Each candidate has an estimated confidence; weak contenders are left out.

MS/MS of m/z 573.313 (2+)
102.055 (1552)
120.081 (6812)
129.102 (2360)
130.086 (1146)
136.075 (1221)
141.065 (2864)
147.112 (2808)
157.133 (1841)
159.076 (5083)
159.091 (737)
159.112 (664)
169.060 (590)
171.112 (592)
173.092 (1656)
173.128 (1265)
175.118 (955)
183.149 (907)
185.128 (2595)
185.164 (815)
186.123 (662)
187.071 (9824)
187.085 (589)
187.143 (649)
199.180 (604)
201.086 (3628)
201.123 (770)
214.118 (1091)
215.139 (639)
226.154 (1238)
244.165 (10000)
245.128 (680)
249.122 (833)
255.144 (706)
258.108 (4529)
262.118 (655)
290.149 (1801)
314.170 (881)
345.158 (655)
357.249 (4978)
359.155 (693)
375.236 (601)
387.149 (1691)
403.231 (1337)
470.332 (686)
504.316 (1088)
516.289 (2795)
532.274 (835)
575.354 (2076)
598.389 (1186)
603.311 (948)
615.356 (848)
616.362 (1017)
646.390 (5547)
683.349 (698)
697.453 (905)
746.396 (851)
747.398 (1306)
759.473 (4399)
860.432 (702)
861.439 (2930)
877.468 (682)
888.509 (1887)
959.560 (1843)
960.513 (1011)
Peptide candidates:
- GEAEIAAFLPK	99%
Mods: none | Formula: C53H84N12O16 | Cleavages seen: 9 of 10 | Protein: Programmed cell death 6-interacting protein-like (LOC116298363, A0A6P8IB78) | Precursor neutral mass: 1144.611 Da
Fragment assignments: immonium E = 102.055, immonium F = 120.081, y1-H2O = 129.102, y1-NH3 = 130.086, y1 = 147.112, int(IA-CO) = 157.133, a2 = 159.076, b2-H2O = 169.060, int(EA-CO) = 173.092, int(IA) = 185.128, b2 = 187.071, int(EA) = 201.086, y2-H2O = 226.154, y2 = 244.165, b3 = 258.108, int(AAF) = 290.149, int(AEI) = 314.170, y3 = 357.249, a4 = 359.155, b4 = 387.149, int(IAAF) = 403.231, y4 = 504.316, y5 = 575.354, y6 = 646.390, y7 = 759.473, y8 = 888.509, y9 = 959.560

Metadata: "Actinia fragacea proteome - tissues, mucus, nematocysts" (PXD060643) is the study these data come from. organism=Actinia fragacea. Sample conditions: material: nematocysts; extract: SDT buffer protein extract, trypsin digest. The proteins had been digested by trypsin. Acquisition was done on Q Exactive HF.